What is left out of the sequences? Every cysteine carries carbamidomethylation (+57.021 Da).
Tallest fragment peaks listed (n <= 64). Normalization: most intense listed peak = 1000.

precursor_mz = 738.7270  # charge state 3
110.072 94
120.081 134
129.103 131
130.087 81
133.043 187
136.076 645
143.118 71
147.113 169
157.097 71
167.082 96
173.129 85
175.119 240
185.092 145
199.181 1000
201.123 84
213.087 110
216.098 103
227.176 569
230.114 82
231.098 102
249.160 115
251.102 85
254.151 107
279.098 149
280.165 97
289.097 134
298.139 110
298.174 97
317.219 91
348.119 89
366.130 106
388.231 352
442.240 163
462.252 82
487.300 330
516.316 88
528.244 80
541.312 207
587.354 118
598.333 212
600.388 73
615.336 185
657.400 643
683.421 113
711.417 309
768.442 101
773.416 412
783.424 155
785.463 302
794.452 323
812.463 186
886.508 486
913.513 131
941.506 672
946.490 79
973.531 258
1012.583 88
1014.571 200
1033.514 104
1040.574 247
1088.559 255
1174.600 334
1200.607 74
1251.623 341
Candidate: RDAVVGLTEVCQTQGIVGGVR, almost certain
PTMs: only the fixed ones
Molecular formula: C92H160N30O31S
Monoisotopic mass: 2213.1586 Da
Bond coverage: 15 of 20
Order not shown by the fragments: R1-V4, G18-V20
Fragment matches:
941.506,b(9)
657.400,y(7)
886.508,y(9)
388.231,y(4)
1174.600,y(11)
487.300,y(5)
794.452,b(8)-H2O
711.417,b(7)
785.463,y(8)
1040.574,b(10)
175.119,y(1)
598.333,b(6)
541.312,b(5)
1014.571,y(10)
133.043,immonium C(cam)
812.463,b(8)
442.240,b(4)
289.097,int(CQ)
129.103,int(VG-CO)
913.513,a(9)
683.421,a(7)
213.087,int(TE-H2O)
231.098,int(TE)
768.442,y(8)-NH3
1012.583,a(10)
462.252,b(9)-H2O++
230.114,int(QT)
1200.607,b(11)
600.388,y(6)
157.097,int(VG)

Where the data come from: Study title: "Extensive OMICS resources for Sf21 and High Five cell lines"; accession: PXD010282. Organisms in this study: Spodoptera frugiperda and Trichoplusia ni. The sample: strain: Sf21; material: cells; extract: tryptic peptides, high pH reversed-phase prefractionated; method: MaxQuant Andromeda peak list, HCD FTMS. Protein digestion was performed with trypsin. Peaks come from MaxQuant's processed lists, in which most multiply charged fragments are given as 1+.